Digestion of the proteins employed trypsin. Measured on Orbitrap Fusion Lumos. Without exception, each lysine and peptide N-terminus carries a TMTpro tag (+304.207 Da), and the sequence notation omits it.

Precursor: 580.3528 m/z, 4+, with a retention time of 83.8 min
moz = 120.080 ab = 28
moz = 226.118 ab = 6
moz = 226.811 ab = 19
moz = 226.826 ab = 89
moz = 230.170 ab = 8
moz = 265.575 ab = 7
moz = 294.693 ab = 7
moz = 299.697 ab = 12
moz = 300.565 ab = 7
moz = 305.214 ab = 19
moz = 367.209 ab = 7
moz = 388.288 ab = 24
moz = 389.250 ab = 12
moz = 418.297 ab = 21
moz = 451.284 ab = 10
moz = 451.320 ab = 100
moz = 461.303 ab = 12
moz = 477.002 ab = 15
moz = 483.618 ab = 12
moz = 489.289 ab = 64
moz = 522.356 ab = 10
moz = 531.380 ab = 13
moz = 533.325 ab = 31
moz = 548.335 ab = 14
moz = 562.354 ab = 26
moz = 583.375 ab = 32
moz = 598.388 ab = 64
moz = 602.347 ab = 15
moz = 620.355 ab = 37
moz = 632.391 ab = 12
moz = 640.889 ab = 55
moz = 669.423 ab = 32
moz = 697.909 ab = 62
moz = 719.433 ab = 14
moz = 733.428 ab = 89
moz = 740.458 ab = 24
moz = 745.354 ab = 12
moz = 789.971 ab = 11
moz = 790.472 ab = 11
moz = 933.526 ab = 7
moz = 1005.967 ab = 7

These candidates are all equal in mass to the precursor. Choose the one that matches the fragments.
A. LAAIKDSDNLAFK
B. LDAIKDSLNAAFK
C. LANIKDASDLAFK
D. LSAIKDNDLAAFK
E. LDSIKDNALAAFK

Which one? E, LDSIKDNALAAFK. Matching b and y ions: 5 for A, 8 for B, 6 for C, 8 for D and 12 for E.

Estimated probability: 99%
Ions assigned: imm(F) at 120.080, y2^2 at 299.697, cleaved tag at 305.214, b1 at 418.297, y1 at 451.320, b2 at 533.325, int(KD) at 548.335, b5^2 at 583.375, y2 at 598.388, b3-H2O at 602.347, b3 at 620.355, b6^2 at 640.889, y3 at 669.423, b7^2 at 697.909, y4 at 740.458, b9^2 at 789.971, b9^2 13C at 790.472